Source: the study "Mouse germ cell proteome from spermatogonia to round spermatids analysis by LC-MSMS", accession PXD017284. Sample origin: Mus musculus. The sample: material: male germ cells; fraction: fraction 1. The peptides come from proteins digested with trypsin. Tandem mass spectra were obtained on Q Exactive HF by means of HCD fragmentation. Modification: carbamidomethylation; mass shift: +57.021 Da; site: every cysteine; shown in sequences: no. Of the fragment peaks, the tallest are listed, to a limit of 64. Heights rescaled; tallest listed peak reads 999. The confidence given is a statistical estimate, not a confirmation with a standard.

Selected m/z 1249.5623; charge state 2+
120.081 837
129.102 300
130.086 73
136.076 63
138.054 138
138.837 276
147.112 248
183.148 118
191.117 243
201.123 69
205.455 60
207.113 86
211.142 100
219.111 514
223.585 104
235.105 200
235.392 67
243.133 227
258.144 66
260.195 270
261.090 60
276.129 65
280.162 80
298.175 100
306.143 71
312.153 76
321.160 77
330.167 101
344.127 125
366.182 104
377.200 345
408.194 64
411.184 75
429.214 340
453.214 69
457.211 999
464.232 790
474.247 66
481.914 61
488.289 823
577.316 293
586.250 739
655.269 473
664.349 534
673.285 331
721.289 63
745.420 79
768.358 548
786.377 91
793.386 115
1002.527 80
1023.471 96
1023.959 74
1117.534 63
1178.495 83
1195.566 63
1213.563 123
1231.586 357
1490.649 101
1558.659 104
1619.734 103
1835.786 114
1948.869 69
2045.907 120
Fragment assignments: 120.081 imm. F | 488.289 y4 | 219.111 b2 | 129.102 y1-H2O | 260.195 y2 | 147.112 y1 | 191.117 a2 | 2045.907 y17 | 1835.786 y15 | 366.182 b3 | 1619.734 y13 | 1490.649 y12 | 330.167 int(LSE) | 298.175 int(SPL) | 1023.471 y17^2 | 1002.527 y8 | 745.420 y6 | 312.153 int(LSE-H2O) | 130.086 y1-NH3 | 306.143 int(AFS) | 1948.869 y16 | 453.214 b4 | 1117.534 y9
Assignment: FAFSPLSEEDEEDEQKEPMLK
Estimated confidence: 99%
Alternatives: none found
Mods: none
Monoisotopic mass: 2497.1207 Da
Mass error: -4.2 ppm
Intensity explained: 35%
Backbone bonds with an ion: 13 of 20
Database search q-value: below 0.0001
Protein match: Transmembrane protein 87A (Tmem87a, Q8BXN9)
Protein positions: 469-489
Protein's organism: Mus musculus
Observed mass: 2497.110 Da